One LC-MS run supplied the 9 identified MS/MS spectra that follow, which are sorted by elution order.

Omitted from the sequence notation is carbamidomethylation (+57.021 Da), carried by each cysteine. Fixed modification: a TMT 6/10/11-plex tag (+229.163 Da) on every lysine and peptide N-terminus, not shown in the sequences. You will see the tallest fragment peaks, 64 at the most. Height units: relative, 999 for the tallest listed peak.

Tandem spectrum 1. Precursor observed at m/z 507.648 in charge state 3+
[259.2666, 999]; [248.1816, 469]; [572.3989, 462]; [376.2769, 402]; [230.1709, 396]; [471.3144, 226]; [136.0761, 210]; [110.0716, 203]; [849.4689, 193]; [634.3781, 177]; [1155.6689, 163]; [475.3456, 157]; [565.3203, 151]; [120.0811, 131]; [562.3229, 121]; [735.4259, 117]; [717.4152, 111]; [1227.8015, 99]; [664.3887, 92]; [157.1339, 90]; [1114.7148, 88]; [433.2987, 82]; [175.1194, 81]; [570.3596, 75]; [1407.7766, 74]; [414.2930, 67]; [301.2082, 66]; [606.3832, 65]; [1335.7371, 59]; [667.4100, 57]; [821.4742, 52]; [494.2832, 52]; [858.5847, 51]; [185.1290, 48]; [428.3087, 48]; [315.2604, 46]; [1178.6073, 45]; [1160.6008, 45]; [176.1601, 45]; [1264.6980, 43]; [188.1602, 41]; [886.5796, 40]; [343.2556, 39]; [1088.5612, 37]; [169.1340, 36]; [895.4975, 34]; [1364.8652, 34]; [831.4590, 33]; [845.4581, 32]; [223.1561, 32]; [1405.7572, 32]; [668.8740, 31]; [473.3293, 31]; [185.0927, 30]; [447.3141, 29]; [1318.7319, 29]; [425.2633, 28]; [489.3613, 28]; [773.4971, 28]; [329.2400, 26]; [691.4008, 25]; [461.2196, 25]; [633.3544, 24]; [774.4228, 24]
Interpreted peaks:
- 376.2769: y1+
- 475.3456: y2+
- 572.3989: y3+
- 301.2082: b1+
- 414.2930: b2+
- 471.3144: b3+
- 634.3781: b4+
- 735.4259: b5+
- 849.4689: b6+
- 717.4152: b5-H2O+
- 831.4590: b6-H2O+
- 606.3832: a4+
- 821.4742: a6+
- 136.0761: Imm-Y
- 230.1709: intact tag
Top hit: ALGYTNVPVK via the M+1 peak, 0.99

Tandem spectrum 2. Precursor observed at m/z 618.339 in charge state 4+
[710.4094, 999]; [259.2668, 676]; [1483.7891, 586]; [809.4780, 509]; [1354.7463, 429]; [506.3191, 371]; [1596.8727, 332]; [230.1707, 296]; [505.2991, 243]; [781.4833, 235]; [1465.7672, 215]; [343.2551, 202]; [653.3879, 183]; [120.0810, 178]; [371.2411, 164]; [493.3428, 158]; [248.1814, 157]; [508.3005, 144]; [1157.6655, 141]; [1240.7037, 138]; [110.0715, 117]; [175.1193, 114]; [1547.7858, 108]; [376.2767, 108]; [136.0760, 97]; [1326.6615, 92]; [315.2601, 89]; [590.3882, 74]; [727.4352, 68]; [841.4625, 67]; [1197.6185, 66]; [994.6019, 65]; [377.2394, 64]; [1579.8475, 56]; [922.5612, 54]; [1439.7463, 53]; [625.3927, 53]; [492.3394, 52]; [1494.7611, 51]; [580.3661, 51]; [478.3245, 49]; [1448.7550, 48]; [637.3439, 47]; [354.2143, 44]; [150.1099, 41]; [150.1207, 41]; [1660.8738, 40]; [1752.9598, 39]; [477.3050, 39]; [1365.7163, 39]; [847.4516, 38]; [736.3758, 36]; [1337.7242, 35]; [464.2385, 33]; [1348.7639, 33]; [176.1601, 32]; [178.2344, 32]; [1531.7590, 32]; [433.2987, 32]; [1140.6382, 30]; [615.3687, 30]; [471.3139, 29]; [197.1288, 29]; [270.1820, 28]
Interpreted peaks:
- 175.1193: y1+
- 371.2411: y3+
- 508.3005: y4+
- 637.3439: y5+
- 994.6019: y6+
- 1157.6655: y7+
- 1547.7858: y10+
- 1660.8738: y11+
- 343.2551: b1+
- 506.3191: b2+
- 653.3879: b3+
- 710.4094: b4+
- 809.4780: b5+
- 922.5612: b6+
- 354.2143: y3-NH3+
- 1140.6382: y7-NH3+
- 1240.7037: y8-CH4SO+
- 1354.7463: y9-CH4SO+
- 1483.7891: y10-CH4SO+
- 1596.8727: y11-CH4SO+
- 1752.9598: y13-CH4SO+
- 315.2601: a1+
- 478.3245: a2+
- 625.3927: a3+
- 781.4833: a5+
- 197.1288: PV internal
- 270.1820: GVI internal
- 110.0715: Imm-H
- 120.0810: Imm-F
- 136.0760: Imm-Y
- 230.1707: intact tag
Top hit: LYFGVIENM[Oxidation]YKEHPVR via the M+1 peak, 0.99

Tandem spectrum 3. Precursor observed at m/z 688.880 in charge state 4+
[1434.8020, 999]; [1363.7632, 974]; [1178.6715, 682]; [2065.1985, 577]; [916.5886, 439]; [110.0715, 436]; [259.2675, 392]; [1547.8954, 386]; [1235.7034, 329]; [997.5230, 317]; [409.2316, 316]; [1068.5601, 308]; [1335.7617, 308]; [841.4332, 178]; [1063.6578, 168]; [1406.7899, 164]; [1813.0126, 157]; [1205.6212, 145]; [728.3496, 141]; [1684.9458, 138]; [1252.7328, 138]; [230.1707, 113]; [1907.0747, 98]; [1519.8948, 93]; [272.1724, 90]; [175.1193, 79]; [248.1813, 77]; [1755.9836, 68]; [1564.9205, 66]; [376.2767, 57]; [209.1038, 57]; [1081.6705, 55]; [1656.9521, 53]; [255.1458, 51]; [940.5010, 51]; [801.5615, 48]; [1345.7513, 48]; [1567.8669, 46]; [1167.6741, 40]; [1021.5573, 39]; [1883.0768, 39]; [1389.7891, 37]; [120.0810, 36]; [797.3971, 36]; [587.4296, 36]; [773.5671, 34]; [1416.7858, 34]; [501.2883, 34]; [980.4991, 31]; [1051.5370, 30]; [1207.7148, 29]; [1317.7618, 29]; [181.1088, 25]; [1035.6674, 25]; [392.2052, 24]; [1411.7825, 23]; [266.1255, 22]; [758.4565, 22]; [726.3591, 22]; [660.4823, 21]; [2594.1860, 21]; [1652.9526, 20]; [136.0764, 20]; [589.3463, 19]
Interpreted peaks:
- 175.1193: y1+
- 272.1724: y2+
- 409.2316: y3+
- 728.3496: y6+
- 841.4332: y7+
- 940.5010: y8+
- 997.5230: y9+
- 1068.5601: y10+
- 1205.6212: y11+
- 587.4296: b1+
- 801.5615: b3+
- 916.5886: b4+
- 1063.6578: b5+
- 1235.7034: b7+
- 1363.7632: b8+
- 1434.8020: b9+
- 1547.8954: b10+
- 1684.9458: b11+
- 1755.9836: b12+
- 1813.0126: b13+
- 255.1458: y2-NH3+
- 392.2052: y3-NH3+
- 980.4991: y9-NH3+
- 1051.5370: y10-NH3+
- 1345.7513: b8-H2O+
- 1416.7858: b9-H2O+
- 660.4823: a2+
- 773.5671: a3+
- 1035.6674: a5+
- 1207.7148: a7+
- 1335.7617: a8+
- 1519.8948: a10+
- 1656.9521: a11+
- 181.1088: HA-CO internal
- 209.1038: HA internal
- 266.1255: HAG internal
- 110.0715: Imm-H
- 120.0810: Imm-F
- 230.1707: intact tag
Top hit: KTIDFN[Deamidated]GQALHAGVLGFDHPR, 0.90

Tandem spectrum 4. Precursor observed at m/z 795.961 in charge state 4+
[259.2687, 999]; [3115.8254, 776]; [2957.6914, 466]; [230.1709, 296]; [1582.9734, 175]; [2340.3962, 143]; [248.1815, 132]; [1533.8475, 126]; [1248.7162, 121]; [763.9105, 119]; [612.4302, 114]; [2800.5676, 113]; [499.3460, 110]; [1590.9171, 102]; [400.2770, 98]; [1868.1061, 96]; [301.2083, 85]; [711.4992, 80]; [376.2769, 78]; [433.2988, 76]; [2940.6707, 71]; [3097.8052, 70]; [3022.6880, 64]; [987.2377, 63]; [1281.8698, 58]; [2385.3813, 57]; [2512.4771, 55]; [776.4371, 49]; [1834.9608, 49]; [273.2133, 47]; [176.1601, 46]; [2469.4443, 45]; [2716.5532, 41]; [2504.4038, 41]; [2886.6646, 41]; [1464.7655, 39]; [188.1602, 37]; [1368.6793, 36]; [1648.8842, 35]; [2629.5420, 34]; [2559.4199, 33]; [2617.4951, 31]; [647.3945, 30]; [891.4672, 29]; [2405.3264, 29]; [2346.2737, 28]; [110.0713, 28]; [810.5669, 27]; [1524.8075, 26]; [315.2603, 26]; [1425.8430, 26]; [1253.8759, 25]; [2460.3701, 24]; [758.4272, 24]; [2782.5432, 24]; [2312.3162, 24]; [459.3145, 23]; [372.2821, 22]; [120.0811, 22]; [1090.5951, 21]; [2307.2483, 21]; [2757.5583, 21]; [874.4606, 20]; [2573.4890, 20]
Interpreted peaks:
- 376.2769: y1+
- 763.9105: y9++
- 301.2083: b1+
- 400.2770: b2+
- 499.3460: b3+
- 612.4302: b4+
- 711.4992: b5+
- 810.5669: b6+
- 1281.8698: b8+
- 1582.9734: b10+
- 1868.1061: b13+
- 2340.3962: b15+
- 2469.4443: b16+
- 459.3145: y2-CH4SO+
- 647.3945: y4-CH4SO+
- 776.4371: y5-CH4SO+
- 891.4672: y6-CH4SO+
- 1248.7162: y7-CH4SO+
- 1533.8475: y10-CH4SO+
- 1648.8842: y11-CH4SO+
- 1834.9608: y12-CH4SO+
- 2405.3264: y15-CH4SO+
- 2504.4038: y16-CH4SO+
- 2617.4951: y17-CH4SO+
- 2716.5532: y18-CH4SO+
- 273.2133: a1+
- 372.2821: a2+
- 1253.8759: a8+
- 230.1709: intact tag
Top hit: AVVIVVNKWDAVDKDESTM[Oxidation]K via the M+1 peak, 0.99

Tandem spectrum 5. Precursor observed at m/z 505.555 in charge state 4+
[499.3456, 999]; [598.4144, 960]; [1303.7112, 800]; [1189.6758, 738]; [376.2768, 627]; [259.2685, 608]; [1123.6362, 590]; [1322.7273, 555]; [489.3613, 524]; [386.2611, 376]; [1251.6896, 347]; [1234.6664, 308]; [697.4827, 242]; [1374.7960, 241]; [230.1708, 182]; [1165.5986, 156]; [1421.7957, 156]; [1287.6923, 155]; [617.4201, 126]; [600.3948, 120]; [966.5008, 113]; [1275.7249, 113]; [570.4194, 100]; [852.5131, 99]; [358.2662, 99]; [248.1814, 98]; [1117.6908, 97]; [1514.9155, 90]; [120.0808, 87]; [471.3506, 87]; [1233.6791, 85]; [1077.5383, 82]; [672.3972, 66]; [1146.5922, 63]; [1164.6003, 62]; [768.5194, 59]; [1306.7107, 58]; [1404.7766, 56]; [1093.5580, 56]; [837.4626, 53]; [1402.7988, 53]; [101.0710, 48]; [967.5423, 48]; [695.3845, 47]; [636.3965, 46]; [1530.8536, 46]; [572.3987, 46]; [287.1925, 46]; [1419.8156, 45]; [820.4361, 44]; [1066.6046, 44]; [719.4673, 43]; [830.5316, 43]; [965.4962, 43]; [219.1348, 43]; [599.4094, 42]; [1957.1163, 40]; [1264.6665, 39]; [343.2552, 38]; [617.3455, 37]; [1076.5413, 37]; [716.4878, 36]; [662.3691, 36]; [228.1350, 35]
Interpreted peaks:
- 376.2768: y1+
- 489.3613: y2+
- 617.4201: y3+
- 716.4878: y4+
- 830.5316: y5+
- 967.5423: y6+
- 1066.6046: y7+
- 1123.6362: y8+
- 1251.6896: y9+
- 1322.7273: y10+
- 1421.7957: y11+
- 287.1925: b1+
- 386.2611: b2+
- 499.3456: b3+
- 598.4144: b4+
- 697.4827: b5+
- 768.5194: b6+
- 1189.6758: b10+
- 1303.7112: b11+
- 1402.7988: b12+
- 1530.8536: b13+
- 599.4094: y3-H2O+
- 600.3948: y3-NH3+
- 1233.6791: y9-H2O+
- 1234.6664: y9-NH3+
- 617.3455: y9-H2O++
- 1404.7766: y11-NH3+
- 358.2662: a2+
- 471.3506: a3+
- 570.4194: a4+
- 1275.7249: a11+
- 1374.7960: a12+
- 228.1350: VQ internal
- 101.0710: Imm-Q
- 230.1708: intact tag
Top hit: GVLVVAQGVDNVQIK with a sodium ion in place of a proton (+21.982 Da) (unlocalised), 0.90

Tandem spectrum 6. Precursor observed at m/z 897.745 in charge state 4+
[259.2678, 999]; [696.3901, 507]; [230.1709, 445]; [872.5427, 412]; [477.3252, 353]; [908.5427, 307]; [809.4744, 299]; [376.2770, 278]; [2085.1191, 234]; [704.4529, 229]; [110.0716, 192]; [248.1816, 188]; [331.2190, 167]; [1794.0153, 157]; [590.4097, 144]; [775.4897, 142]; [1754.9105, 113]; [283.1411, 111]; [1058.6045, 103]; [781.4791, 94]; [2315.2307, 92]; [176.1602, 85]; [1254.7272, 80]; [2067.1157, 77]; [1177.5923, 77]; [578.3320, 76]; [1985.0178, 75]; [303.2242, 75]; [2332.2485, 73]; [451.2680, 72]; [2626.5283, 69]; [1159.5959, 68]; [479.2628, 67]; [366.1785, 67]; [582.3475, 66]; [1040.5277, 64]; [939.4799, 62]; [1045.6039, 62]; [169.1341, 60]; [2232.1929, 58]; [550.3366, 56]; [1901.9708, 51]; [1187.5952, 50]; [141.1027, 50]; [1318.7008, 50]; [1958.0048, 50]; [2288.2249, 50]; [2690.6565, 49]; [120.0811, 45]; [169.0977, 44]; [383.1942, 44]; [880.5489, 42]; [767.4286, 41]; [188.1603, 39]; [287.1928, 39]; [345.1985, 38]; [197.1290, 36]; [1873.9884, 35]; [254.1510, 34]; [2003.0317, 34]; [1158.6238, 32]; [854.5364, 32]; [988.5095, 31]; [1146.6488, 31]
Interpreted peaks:
- 376.2770: y1+
- 477.3252: y2+
- 590.4097: y3+
- 704.4529: y4+
- 775.4897: y5+
- 872.5427: y6+
- 1058.6045: y8+
- 1254.7272: y10+
- 331.2190: b1+
- 582.3475: b4+
- 696.3901: b5+
- 809.4744: b6+
- 908.5427: b7+
- 1045.6039: b8+
- 1146.6488: b9+
- 1318.7008: b11+
- 2085.1191: b15+
- 2232.1929: b16+
- 287.1928: y3-NH3++
- 854.5364: y6-H2O+
- 2067.1157: b15-H2O+
- 2315.2307: b17-H2O+
- 303.2242: a1+
- 781.4791: a6+
- 880.5489: a7+
- 141.1027: PA-CO internal
- 169.0977: PA internal
- 169.1341: PV-CO internal
- 197.1290: PV internal
- 254.1510: PVG internal
- 283.1411: PAN internal
- 366.1785: PPGN internal
- 383.1942: PVGE internal
- 451.2680: IVHT internal
- 479.2628: PPGNI internal
- 578.3320: PPGNIV internal
- 767.4286: DFKF internal
- 110.0716: Imm-H
- 120.0811: Imm-F
- 230.1709: intact tag
Top hit: TPPGNIVHTGDFKFDFTPVGEPANLTK via the M+1 peak, 0.99

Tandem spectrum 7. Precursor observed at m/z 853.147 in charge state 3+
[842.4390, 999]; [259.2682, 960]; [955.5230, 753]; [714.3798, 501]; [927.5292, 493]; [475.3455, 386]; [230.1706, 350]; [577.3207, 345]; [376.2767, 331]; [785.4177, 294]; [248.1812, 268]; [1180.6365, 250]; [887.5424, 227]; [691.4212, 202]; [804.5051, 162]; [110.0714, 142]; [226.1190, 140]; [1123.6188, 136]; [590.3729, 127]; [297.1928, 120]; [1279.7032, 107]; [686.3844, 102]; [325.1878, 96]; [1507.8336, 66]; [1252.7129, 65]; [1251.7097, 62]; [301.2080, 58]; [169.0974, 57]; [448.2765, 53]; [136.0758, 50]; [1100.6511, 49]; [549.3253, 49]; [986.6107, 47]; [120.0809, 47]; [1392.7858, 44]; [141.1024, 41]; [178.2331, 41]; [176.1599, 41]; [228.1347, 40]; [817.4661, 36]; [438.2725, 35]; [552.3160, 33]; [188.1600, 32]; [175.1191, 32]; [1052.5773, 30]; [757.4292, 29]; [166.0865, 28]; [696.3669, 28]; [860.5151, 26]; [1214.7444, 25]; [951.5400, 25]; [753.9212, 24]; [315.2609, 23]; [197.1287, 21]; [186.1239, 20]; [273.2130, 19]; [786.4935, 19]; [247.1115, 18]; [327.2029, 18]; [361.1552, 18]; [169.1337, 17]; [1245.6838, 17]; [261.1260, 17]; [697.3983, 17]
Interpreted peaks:
- 376.2767: y1+
- 475.3455: y2+
- 590.3729: y3+
- 691.4212: y4+
- 804.5051: y5+
- 951.5400: y6+
- 301.2080: b1+
- 448.2765: b2+
- 577.3207: b3+
- 714.3798: b4+
- 785.4177: b5+
- 842.4390: b6+
- 955.5230: b7+
- 1052.5773: b8+
- 1123.6188: b9+
- 1180.6365: b10+
- 1279.7032: b11+
- 1392.7858: b12+
- 753.9212: b13++
- 786.4935: y5-H2O+
- 887.5424: y6-CH4SO+
- 986.6107: y7-CH4SO+
- 1100.6511: y8-CH4SO+
- 696.3669: b4-H2O+
- 273.2130: a1+
- 549.3253: a3+
- 686.3844: a4+
- 927.5292: a7+
- 1251.7097: a11+
- 141.1024: PA-CO internal
- 169.0974: PA internal
- 226.1190: PAG internal
- 228.1347: LN internal
- 247.1115: VM[Oxidation] internal
- 261.1260: M[Oxidation]L internal
- 325.1878: PAGV internal
- 327.2029: VLN internal
- 361.1552: NVM[Oxidation] internal
- 438.2725: PAGVL internal
- 552.3160: PAGVLN internal
- 110.0714: Imm-H
- 120.0809: Imm-F
- 230.1706: intact tag
- 1252.7129: a11+ isotope
Top hit: AFEHAGLPAGVLNVM[Oxidation]LTDVK via the M+1 peak, 0.98

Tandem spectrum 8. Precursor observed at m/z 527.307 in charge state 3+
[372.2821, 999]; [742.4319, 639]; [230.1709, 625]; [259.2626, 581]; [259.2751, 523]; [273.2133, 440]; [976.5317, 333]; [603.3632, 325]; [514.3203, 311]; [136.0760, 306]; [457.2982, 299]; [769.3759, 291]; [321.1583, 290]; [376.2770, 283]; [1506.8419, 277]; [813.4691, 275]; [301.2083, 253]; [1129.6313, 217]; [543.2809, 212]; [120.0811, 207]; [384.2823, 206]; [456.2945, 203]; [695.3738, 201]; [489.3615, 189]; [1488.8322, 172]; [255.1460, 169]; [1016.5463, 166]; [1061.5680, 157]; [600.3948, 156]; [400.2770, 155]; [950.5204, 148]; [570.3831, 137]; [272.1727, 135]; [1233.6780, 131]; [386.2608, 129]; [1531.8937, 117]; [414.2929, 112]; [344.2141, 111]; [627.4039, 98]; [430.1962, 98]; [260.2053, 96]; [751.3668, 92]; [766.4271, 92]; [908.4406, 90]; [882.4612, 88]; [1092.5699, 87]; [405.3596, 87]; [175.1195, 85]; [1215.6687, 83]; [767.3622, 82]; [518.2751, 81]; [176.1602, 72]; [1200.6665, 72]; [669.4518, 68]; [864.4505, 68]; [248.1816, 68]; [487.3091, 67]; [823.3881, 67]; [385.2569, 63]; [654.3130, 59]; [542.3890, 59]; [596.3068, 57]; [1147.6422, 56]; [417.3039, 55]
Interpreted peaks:
- 175.1195: y1+
- 272.1727: y2+
- 385.2569: y3+
- 456.2945: y4+
- 603.3632: y5+
- 766.4271: y6+
- 344.2141: b1+
- 457.2982: b2+
- 514.3203: b3+
- 627.4039: b4+
- 742.4319: b5+
- 813.4691: b6+
- 976.5317: b7+
- 255.1460: y2-NH3+
- 120.0811: Imm-F
- 136.0760: Imm-Y
- 230.1709: intact tag
Top hit: NLGLDAYFAIPR via the M+1 peak, 0.90

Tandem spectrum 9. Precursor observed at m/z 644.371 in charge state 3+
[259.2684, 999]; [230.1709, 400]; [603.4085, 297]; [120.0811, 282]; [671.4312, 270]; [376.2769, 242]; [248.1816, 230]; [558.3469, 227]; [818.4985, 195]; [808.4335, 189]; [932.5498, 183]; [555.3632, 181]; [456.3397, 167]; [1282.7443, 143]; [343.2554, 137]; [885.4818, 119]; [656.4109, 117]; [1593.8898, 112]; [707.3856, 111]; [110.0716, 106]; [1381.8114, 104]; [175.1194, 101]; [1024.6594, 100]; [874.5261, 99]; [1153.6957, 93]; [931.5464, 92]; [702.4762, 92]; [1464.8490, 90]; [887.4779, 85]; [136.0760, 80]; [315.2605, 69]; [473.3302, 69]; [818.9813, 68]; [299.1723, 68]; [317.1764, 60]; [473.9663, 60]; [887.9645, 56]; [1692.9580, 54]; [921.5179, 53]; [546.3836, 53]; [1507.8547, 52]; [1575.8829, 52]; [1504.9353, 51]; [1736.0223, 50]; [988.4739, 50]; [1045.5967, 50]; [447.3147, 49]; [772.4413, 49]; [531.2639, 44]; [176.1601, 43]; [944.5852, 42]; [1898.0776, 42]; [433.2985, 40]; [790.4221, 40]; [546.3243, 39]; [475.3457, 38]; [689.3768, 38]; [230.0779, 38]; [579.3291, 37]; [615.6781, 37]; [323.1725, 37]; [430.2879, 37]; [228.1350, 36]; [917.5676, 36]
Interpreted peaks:
- 175.1194: y1+
- 555.3632: y5+
- 656.4109: y6+
- 885.4818: y8+
- 343.2554: b1+
- 456.3397: b2+
- 603.4085: b3+
- 702.4762: b4+
- 874.5261: b6+
- 931.5464: b7+
- 315.2605: a1+
- 230.0779: GDG internal
- 120.0811: Imm-F
- 230.1709: intact tag
- 932.5498: b7+ isotope
Top hit: LIFVGDGINDTPVLAR via the M+2 peak, 0.99

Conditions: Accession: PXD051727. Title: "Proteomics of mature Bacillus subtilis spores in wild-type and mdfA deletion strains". The analysed material came from Bacillus subtilis PY79. Experimental condition: strain: PY79; material: mature spores; extract: high pH reversed-phase peptide fraction; fraction: 6. Protease for the digest: trypsin. The instrument used was Orbitrap Fusion.